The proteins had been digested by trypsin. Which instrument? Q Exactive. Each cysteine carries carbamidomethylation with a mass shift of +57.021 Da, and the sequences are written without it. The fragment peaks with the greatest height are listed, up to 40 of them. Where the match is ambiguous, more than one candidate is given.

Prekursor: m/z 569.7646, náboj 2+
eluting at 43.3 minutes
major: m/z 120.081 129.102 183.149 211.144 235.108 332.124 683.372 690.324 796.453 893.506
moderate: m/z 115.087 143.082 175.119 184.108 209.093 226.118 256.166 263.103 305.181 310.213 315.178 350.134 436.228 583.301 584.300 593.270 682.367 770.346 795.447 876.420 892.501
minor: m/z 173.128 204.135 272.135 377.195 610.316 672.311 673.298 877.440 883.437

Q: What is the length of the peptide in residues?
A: It has 10 residues.

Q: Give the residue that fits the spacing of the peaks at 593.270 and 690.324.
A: The separation is 97.054, consistent with proline (P) at residue mass 97.053.

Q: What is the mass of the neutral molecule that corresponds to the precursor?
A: Take the m/z, subtract 1.00728, multiply what remains by 2, and you get 1137.515 Da.

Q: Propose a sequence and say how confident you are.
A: DFSVPSEMAR, probability 0.99

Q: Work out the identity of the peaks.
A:
175.119,y1 +R
377.195,y3 +MA
593.270,y5 +SE
690.324,y6 +P
876.420,y8 +SV
263.103,b2 +DF
350.134,b3 +S
672.311,y6-H2O
673.298,y6-NH3
332.124,b3-H2O
235.108,a2
120.081,Imm-F
Further peaks fit a co-eluting peptide: AALLCSAFTGK [z=2] - b2 143.082, y2 204.135, b3 256.166, y3 305.181, y6 610.316, y7 770.346, y8 883.437